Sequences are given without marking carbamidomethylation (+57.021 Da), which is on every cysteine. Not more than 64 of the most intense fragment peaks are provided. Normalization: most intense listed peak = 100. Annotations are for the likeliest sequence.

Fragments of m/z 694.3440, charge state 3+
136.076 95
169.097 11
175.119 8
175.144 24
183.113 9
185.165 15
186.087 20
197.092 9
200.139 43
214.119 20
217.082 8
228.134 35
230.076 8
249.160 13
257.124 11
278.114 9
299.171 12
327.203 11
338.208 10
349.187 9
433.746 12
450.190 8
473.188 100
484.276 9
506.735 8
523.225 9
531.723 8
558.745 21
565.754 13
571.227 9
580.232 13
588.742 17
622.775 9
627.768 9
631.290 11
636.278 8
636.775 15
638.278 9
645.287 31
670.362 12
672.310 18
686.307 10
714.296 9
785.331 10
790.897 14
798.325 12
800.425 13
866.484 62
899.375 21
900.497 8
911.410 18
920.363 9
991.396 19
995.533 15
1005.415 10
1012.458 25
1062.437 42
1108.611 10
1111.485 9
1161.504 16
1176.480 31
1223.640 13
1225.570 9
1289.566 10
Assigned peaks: 175.119 = y1 +R, 670.362 = y6, 866.484 = y8 +PV, 433.746 = y8++, 995.533 = y9 +E, 1108.611 = y10 +L, 1223.640 = y11 +D, 790.897 = y14++ +DEI, 214.119 = b2 +VN, 197.092 = b2-NH3
Call: VNDTADEIDLEPVSHSALR
ID confidence: 0.90
Alternative assignments: nothing close
Mods: none | Mass error: +1.4 ppm | Bond coverage: 8 of 18 | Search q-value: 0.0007 | Protein: ESX-3 secretion system protein EccC3 (eccC3, P9WNA9) | Location: 173-191 | Protein's organism: Mycobacterium tuberculosis | Precursor neutral mass: 2080.010 Da | Stretches of unproven order: V1-N2, D3-A5, D6-I8, P12-V13, S14-L18

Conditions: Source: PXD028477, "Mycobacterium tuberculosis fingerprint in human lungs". Species in the dataset: Homo sapiens and Mycobacterium tuberculosis H37Rv. Sample conditions: material: exhaled breath condensate; extract: total protein, trypsin digest. Protein cleavage by trypsin. Mass spectrometer: Q Exactive HF-X.